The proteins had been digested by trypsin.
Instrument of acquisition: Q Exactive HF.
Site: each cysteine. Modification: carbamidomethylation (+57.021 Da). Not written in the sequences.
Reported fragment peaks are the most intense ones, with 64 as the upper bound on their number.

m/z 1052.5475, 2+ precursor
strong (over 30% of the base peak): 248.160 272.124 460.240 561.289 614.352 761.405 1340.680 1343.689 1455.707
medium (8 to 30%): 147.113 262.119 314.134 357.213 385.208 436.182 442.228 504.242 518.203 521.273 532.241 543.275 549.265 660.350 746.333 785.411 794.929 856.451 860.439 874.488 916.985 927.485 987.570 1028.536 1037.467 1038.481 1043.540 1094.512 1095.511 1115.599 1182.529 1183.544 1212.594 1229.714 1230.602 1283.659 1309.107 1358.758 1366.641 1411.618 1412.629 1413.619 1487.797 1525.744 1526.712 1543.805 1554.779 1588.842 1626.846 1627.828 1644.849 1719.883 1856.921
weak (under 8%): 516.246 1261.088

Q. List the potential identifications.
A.
1. VGDIMTEENKLITVTPDTK 99%

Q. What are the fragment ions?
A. 147.113 -> y1, 248.160 -> y2, 272.124 -> b3, 314.134 -> int. TPD, 357.213 -> a4, 385.208 -> b4, 442.228 -> y4-H2O, 460.240 -> y4, 516.246 -> b5, 543.275 -> y5-H2O, 561.289 -> y5, 660.350 -> y6, 746.333 -> b7, 761.405 -> y7, 794.929 -> y14^2, 860.439 -> y15^2, 874.488 -> y8, 916.985 -> y16^2, 987.570 -> y9, 1043.540 -> precursor-H2O^2, 1212.594 -> b11-H2O, 1229.714 -> y11, 1230.602 -> b11, 1343.689 -> b12, 1358.758 -> y12, 1487.797 -> y13, 1543.805 -> b14, 1588.842 -> y14, 1626.846 -> b15-H2O, 1627.828 -> b15-NH3, 1644.849 -> b15, 1719.883 -> y15, 1856.921 -> b17

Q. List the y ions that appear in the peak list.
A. y1, y2, y4, y5, y6, y7, y8, y9, y11, y12, y13, y14, y15 and y16.